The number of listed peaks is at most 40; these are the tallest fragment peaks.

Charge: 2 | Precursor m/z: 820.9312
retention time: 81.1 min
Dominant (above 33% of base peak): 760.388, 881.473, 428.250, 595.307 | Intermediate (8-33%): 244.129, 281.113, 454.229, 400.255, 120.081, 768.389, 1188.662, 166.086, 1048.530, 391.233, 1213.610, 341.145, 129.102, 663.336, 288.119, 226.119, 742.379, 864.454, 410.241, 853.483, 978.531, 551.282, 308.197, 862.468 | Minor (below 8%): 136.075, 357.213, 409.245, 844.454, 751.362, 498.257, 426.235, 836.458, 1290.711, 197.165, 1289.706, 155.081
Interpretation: KDAIPENLPPLTADF - 0.99
Chemical formula: C75H117N17O24 | Monoisotopic mass: 1639.8457 Da | Error: +1.3 ppm | Explained intensity: 86% | Cleavages seen: 9 of 14 | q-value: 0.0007 | Protein's organism: Bos taurus | Order not fixed by the main ion series: K1-D2, A3-I4, P5-N7, P10-L11
What each peak is: 760.388 -> y7 | 881.473 -> b8 | 428.250 -> b4 | 595.307 -> internal-PPLTAD | 244.129 -> b2 | 281.113 -> y2 | 454.229 -> internal-IPEN | 400.255 -> a4 | 120.081 -> F immonium | 768.389 -> b7 | 1188.662 -> b11 | 166.086 -> y1 | 1213.610 -> y11 | 341.145 -> internal-PEN | 663.336 -> y6 | 288.119 -> internal-TAD | 226.119 -> b2-H2O | 742.379 -> y7-H2O | 864.454 -> b8-NH3 | 410.241 -> b4-H2O | 853.483 -> a8 | 978.531 -> b9 | 551.282 -> internal-PENLP | 308.197 -> internal-LPP | 409.245 -> internal-PPLT | 751.362 -> b7-NH3 | 498.257 -> internal-PLTAD | 1290.711 -> b12 iso1 | 1289.706 -> b12

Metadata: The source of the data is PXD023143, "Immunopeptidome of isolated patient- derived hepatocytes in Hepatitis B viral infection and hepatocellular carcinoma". Sample from Homo sapiens. The sample: extract: HLA-I bound peptides (immunoprecipitation). These are peptides measured without any protease digest. Run on Orbitrap Fusion Lumos, fragmented with HCD.